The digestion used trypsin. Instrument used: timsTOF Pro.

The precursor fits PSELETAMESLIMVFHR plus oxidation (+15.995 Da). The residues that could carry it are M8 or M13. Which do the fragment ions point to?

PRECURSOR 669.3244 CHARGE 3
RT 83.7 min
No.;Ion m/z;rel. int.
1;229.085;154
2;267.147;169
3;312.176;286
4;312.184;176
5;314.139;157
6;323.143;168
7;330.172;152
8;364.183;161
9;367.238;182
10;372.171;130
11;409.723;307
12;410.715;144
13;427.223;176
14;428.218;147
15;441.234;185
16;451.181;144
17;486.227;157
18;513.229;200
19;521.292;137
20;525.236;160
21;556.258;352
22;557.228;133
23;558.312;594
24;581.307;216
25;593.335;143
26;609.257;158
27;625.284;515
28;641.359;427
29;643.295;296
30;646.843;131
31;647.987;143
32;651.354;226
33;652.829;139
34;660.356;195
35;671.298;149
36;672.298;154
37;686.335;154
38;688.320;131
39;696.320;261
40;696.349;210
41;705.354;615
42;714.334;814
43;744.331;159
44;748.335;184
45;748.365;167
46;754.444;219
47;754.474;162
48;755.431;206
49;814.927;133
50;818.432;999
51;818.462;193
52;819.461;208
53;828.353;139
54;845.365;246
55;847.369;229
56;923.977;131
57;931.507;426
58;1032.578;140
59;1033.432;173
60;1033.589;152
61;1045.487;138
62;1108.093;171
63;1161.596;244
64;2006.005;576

When tested against y5 at 705.354, y6 at 818.432 and y7 at 931.507, the placement at M13 holds and the placement at M8 does not. The modification is located at M13, i.e. PSELETAMESLIM[+15.9949]VFHR.

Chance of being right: 99%
Marked peaks:
- y2, 312.18
- b3, 314.14
- y6^2, 409.72
- b4, 427.22
- y3-18, 441.23
- b5, 556.26
- y4, 558.31
- y5-17, 688.32
- y5, 705.35
- y6, 818.43
- y7, 931.51